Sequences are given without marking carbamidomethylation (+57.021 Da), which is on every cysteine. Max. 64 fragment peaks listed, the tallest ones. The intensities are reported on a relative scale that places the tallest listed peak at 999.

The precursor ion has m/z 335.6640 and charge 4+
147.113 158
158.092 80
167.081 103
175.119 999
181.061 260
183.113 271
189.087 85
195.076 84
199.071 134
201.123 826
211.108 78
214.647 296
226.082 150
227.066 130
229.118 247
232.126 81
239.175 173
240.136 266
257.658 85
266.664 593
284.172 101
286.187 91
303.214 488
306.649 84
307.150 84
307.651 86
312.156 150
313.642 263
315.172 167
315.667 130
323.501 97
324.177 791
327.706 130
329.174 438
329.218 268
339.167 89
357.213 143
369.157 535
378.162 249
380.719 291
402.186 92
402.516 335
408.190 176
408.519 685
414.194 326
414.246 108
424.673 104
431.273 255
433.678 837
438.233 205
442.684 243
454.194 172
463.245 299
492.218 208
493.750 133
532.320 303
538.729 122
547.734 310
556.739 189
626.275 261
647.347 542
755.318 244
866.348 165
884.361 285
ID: VKEVEEM[Dioxidation]CKR
Assignment confidence: 90%
Molecular formula: C53H94N16O20S2
Monoisotopic mass: 1338.6272 Da
Explained intensity: 47%
Observed mass: 1338.627 Da
Stretches of unproven order: none
Peak identities:
| m/z | ion |
|---|---|
| 175.12 | y1 +R |
| 303.21 | y2 +K |
| 463.25 | y3 +C |
| 232.13 | y3^2+ |
| 626.28 | y4 +M[Dioxidation] |
| 313.64 | y4^2+ |
| 755.32 | y5 +E |
| 378.16 | y5^2+ |
| 884.36 | y6 +E |
| 442.68 | y6^2+ |
| 492.22 | y7^2+ +V |
| 556.74 | y8^2+ +E |
| 414.19 | y9^3+ +K |
| 357.21 | b3 +VKE |
| 158.09 | y1-17 |
| 286.19 | y2-17 |
| 369.16 | y5-18^2+ |
| 866.35 | y6-18 |
| 433.68 | y6-18^2+ |
| 547.73 | y8-18^2+ |
| 329.22 | a3 |
| 201.12 | EV-28 internal |
| 211.11 | EV-18 internal |
| 229.12 | EV internal |

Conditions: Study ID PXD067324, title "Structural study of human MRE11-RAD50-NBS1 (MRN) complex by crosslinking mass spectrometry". Source species: Homo sapiens. Sample conditions: material: purified recombinant MRN complex with ATM and DNA; strain: Expi293F (expression host); treatment: BS3 crosslinking with 80 bp dsDNA, ATP and ATM; extract: in-gel trypsin digest. enzyme=trypsin. Instrument for these spectra: Orbitrap Exploris 480. These are deconvoluted peaks, so an ion of higher charge, the precursor included, can appear at its 1+ m/z.